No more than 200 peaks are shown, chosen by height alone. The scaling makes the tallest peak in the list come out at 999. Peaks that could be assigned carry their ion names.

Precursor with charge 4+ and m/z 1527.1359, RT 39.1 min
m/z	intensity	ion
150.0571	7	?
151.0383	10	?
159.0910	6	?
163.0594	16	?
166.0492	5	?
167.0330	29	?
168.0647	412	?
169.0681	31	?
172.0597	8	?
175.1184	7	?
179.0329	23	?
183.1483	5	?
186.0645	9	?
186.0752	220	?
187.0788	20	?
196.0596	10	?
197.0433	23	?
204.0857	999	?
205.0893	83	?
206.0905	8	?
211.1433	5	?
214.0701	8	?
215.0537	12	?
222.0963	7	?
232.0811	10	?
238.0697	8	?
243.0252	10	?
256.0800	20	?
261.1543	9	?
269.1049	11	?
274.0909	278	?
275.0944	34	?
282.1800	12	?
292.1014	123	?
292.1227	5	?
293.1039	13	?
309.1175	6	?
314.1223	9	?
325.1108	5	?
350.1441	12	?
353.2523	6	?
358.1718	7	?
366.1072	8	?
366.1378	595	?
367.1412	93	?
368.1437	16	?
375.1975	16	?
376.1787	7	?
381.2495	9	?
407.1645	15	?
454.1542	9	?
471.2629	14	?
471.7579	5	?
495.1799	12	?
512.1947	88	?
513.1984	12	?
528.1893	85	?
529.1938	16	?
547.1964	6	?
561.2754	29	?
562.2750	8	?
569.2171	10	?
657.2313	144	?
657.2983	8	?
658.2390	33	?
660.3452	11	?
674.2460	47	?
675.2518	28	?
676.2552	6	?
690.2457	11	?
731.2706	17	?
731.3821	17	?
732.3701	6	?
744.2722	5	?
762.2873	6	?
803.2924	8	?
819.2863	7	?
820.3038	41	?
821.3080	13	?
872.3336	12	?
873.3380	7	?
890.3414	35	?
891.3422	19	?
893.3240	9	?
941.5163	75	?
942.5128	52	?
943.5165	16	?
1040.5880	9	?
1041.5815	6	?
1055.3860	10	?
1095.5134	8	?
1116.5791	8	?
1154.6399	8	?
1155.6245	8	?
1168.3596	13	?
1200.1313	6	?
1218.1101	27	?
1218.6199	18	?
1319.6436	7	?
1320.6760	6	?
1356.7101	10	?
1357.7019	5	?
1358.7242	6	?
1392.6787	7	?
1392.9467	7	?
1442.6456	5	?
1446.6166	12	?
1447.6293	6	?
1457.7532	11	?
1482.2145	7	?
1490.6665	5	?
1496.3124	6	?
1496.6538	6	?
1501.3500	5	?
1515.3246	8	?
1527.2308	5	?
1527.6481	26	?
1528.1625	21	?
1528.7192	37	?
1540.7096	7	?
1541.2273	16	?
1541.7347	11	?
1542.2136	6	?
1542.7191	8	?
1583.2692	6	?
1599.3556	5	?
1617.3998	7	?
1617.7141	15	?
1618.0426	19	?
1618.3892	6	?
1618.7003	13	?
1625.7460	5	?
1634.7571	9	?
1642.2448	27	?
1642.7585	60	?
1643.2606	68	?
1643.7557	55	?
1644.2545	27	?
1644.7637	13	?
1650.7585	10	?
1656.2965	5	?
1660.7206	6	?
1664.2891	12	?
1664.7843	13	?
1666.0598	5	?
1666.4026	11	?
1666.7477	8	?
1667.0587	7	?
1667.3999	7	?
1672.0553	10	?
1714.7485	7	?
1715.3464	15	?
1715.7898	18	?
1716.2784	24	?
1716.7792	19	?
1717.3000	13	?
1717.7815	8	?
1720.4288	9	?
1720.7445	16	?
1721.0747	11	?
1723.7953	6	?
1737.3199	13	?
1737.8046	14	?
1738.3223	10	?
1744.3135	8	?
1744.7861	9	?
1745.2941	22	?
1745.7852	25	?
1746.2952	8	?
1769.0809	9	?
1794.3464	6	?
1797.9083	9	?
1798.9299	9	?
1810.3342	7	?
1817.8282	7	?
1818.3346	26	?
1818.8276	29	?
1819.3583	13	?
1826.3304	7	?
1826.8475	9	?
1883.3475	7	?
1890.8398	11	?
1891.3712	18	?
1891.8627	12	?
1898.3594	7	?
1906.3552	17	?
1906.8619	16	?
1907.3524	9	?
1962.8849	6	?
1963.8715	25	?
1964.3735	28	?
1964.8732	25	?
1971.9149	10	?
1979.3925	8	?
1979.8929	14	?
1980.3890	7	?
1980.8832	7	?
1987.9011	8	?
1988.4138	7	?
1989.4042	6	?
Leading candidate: no reliable match
Observed mass: 6104.514 Da

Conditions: enzyme=trypsin. Peptide fragmentation: HCD.